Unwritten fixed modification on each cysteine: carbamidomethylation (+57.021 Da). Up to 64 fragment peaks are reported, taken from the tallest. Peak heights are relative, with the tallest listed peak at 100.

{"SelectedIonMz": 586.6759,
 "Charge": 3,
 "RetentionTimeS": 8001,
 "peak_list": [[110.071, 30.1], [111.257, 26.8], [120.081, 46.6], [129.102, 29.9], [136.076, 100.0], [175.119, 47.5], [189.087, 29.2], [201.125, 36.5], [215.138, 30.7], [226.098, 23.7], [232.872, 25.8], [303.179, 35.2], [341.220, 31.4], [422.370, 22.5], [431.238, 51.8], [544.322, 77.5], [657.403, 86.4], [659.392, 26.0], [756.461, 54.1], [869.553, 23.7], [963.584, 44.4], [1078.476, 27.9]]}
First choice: STLSVGVSGTLVLLQGAR [90%]
Calculated mass: 1757.0047 Da; Intensity explained: 52%; Bonds covered: 8 of 17; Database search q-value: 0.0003; Protein match: Monocyte differentiation antigen CD14 (CD14, P08571); Residues: 355-372; Order not shown by the fragments: S1-T2, L3-T10, G16-A17
Annotated peaks:
175.119 → y1
303.179 → y3
431.238 → y4
544.322 → y5
657.403 → y6
756.461 → y7
869.553 → y8
189.087 → b2
201.125 → int(LS)
215.138 → int(TL)

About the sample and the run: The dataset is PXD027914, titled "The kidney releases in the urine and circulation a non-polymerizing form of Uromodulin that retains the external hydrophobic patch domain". The sample material stems from Homo sapiens. Conditions of this sample: material: urine; method: Orbitrap Exploris 480, FAIMS 3 compensation voltages, 180 min gradient. The digest was prepared with trypsin. The fragmentation method was HCD.